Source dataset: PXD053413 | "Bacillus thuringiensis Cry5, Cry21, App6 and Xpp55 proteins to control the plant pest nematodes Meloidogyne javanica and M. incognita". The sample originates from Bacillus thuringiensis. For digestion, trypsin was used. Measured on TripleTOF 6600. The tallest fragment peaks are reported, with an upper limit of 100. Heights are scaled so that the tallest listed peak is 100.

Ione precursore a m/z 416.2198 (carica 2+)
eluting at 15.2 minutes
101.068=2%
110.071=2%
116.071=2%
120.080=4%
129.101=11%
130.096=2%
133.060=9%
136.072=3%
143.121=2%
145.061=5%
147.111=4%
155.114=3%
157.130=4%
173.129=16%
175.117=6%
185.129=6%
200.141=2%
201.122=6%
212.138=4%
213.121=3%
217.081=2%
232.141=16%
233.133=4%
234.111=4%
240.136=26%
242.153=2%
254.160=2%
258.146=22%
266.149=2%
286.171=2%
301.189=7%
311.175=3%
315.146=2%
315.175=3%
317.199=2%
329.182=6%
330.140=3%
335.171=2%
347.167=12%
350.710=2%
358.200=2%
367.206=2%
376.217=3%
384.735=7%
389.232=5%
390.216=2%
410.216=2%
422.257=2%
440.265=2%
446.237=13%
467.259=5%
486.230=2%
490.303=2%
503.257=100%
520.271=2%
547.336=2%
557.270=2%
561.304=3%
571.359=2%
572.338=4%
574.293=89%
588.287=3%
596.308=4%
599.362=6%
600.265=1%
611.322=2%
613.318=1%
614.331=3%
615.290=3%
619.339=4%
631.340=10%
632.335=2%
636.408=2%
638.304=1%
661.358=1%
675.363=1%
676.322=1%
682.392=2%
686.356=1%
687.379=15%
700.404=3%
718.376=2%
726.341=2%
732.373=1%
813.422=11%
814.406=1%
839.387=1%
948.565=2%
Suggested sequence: GSLAGVDGR
Chance of being right: 99%
Lower-ranked matches: none found
Modifications: none | Calculated mass: 830.4246 Da | Precursor neutral mass: 830.425 Da | Stretches of unproven order: G1-S2
Fragment assignments:
  145.061 b2
  173.129 int. SL-CO
  175.117 y1
  185.129 int. LA
  201.122 int. SL
  232.141 y2
  240.136 b3-H2O
  258.146 b3
  301.189 a4
  311.175 b4-H2O
  329.182 b4
  330.140 y3-NH3
  347.167 y3
  446.237 y4
  467.259 b6-H2O
  486.230 y5-NH3
  503.257 y5
  557.270 y6-NH3
  574.293 y6
  687.379 y7